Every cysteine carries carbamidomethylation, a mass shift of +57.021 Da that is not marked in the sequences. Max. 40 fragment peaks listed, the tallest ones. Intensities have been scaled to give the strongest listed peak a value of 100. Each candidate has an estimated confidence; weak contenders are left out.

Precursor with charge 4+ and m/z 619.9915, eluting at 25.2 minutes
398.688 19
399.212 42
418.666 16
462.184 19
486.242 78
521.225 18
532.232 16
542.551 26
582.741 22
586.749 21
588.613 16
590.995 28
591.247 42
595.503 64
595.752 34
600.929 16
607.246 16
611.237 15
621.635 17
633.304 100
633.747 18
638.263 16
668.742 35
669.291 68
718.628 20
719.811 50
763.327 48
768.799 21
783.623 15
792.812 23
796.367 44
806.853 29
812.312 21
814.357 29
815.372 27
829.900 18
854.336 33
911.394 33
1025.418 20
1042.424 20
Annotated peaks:
  399.212 y(3)
  486.242 y(4)
  633.304 y(5)
  796.367 y(6)
  398.688 y(6)++
  911.394 y(7)
  668.742 y(10)++
  768.799 y(12)++
  812.312 y(13)++
  783.623 y(19)+++
  638.263 b(5)
  854.336 b(7)
  1042.424 b(9)
  669.291 y(11)-H3PO4++
  719.811 y(12)-H3PO4++
  763.327 y(13)-H3PO4++
  806.853 y(14)-H3PO4++
  418.666 b(7)-H2O++
  462.184 b(8)-H2O++
  595.503 p-H3PO4++++
  595.752 p-H3PO4++++ iso1
Top candidate: KPHDCESSTVS(+79.97)EEDYFSSHR
Estimated confidence: 0.99
Modifications: phosphorylation on S11 | Molecular formula: C99H146N29O42PS | Precursor error: -10.9 ppm | Taxon: Homo sapiens | Precursor neutral mass: 2475.937 Da | Order not fixed by the main ion series: P2-C5, E6-S7, S11-E13, S18-R20

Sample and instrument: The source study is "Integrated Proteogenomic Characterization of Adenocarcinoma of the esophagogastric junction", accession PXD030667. The sample material stems from Homo sapiens. Digest: trypsin. Instrument of acquisition: autoflex.